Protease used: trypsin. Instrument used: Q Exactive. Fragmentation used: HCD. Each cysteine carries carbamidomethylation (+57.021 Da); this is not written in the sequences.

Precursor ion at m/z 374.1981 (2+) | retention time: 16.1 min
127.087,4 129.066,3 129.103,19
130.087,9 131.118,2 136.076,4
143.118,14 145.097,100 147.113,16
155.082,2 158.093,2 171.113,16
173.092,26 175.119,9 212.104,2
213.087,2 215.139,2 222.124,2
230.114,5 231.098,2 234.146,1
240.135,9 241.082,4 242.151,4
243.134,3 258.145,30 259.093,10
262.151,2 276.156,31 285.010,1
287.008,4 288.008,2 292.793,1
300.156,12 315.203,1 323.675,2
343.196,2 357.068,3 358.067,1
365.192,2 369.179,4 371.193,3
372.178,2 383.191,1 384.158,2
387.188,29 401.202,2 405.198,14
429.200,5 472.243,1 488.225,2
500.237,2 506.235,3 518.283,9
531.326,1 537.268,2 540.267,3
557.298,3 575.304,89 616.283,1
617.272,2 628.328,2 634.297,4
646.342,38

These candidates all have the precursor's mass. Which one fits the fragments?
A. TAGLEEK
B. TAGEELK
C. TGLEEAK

Chosen: A (TAGLEEK). Compare the matched b and y ions: 11 for A, 7 for B and 4 for C.

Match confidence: confident, 99%
Identified fragments:
int. AG	129.066
y1-H2O	129.103
y1-NH3	130.087
int. GL-CO	143.118
a2	145.097
y1	147.113
b2-H2O	155.082
int. GL	171.113
b2	173.092
b3-H2O	212.104
int. LE-CO	215.139
b3	230.114
int. EE-CO	231.098
int. EE-H2O	241.082
int. AGL	242.151
int. LE	243.134
y2-H2O	258.145
int. EE	259.093
y2	276.156
int. GLE	300.156
a4	315.203
y6^2	323.675
b4	343.196
p-H2O^2	365.192
int. AGLE	371.193
int. LEE	372.178
y3-H2O	387.188
y3	405.198
int. GLEE	429.200
b5	472.243
y4	518.283
y5-H2O	557.298
y5	575.304
y6-H2O	628.328
y6	646.342